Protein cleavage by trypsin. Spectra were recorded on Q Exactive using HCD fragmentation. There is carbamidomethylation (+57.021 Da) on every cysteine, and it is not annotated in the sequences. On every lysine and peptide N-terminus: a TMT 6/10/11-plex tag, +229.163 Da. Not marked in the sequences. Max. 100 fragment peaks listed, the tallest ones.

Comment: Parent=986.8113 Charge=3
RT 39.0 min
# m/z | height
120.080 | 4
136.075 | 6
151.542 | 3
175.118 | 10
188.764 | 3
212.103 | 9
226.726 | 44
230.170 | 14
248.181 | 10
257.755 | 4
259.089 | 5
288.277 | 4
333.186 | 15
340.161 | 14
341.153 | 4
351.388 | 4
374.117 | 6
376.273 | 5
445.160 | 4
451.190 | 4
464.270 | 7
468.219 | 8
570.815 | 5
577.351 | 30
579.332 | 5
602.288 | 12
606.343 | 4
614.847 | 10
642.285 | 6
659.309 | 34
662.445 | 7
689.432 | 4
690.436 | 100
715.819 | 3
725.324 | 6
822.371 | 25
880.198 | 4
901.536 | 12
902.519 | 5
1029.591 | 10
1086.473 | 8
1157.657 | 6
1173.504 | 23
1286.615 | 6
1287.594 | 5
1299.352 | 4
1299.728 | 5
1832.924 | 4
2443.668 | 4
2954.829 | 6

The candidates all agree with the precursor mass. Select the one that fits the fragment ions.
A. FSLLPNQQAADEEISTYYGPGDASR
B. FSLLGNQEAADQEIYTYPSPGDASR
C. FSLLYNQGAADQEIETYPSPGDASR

Candidate A, FSLLPNQQAADEEISTYYGPGDASR. Matched b and y ion counts: 15 for A, 6 for B and 6 for C.

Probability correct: 99%
What each peak is: 120.080 (immonium F), 136.075 (immonium Y), 175.118 (y1), 212.103 (int PN), 230.170 (cleaved tag), 259.089 (int EE), 333.186 (y3), 340.161 (int PNQ), 374.117 (int DEE), 445.160 (int ADEE), 464.270 (b2), 468.219 (int PNQQ), 577.351 (b3), 602.288 (y6), 642.285 (y7-NH3), 659.309 (y7), 662.445 (a4), 690.436 (b4), 822.371 (y8), 901.536 (b6), 1029.591 (b7), 1086.473 (y10), 1157.657 (b8), 1173.504 (y11), 1286.615 (y12), 1299.728 (b10)